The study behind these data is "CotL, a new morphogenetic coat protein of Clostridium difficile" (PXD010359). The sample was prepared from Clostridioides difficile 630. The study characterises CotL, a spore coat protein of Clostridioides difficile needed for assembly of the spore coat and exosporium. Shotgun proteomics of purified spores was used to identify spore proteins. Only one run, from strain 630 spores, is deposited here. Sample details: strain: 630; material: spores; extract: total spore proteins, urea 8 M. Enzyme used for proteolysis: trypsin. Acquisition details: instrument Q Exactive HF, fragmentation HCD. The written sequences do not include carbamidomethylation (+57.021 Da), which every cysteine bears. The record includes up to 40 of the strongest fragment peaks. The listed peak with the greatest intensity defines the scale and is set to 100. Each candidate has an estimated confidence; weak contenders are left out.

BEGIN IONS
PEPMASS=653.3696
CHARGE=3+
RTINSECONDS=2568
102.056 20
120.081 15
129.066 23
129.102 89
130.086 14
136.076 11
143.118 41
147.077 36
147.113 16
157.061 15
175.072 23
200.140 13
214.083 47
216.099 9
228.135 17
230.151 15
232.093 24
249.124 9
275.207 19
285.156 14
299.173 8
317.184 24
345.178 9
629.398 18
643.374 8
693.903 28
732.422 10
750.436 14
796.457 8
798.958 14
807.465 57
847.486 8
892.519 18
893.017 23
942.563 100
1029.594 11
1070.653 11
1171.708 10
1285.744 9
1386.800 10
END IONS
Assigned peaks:
m/z 147.11: y1
m/z 275.21: y2
m/z 732.42: y6
m/z 942.56: y8
m/z 1070.65: y9
m/z 1171.71: y10
m/z 1285.74: y11
m/z 643.37: y11^2
m/z 1386.80: y12
m/z 693.90: y12^2
m/z 750.44: y13^2
m/z 807.47: y14^2
m/z 892.52: y16^2
m/z 175.07: b2
m/z 232.09: b3
m/z 345.18: b4
m/z 129.10: y1-H2O
m/z 130.09: y1-NH3
m/z 798.96: y14-NH3^2
m/z 157.06: b2-H2O
m/z 214.08: b3-H2O
m/z 147.08: a2
m/z 317.18: a4
m/z 200.14: internal-IN-CO
m/z 216.10: internal-TN
m/z 228.14: internal-IN
m/z 230.15: internal-TK
m/z 285.16: internal-GIN
m/z 102.06: immonium E
m/z 893.02: y16^2 13C
Peptide: SSGINLTNTKPIENTIKK [almost certain]
Calculated monoisotopic mass: 1957.0844 Da
Cleavages seen: 12 of 17
Source protein: Oligopeptidase F (CD630_34890, Q180Y9)
Protein positions: 561-578
Taxon: Clostridioides difficile
Measured neutral mass: 1957.087 Da
Order not shown by the fragments: P11-I12, E13-I16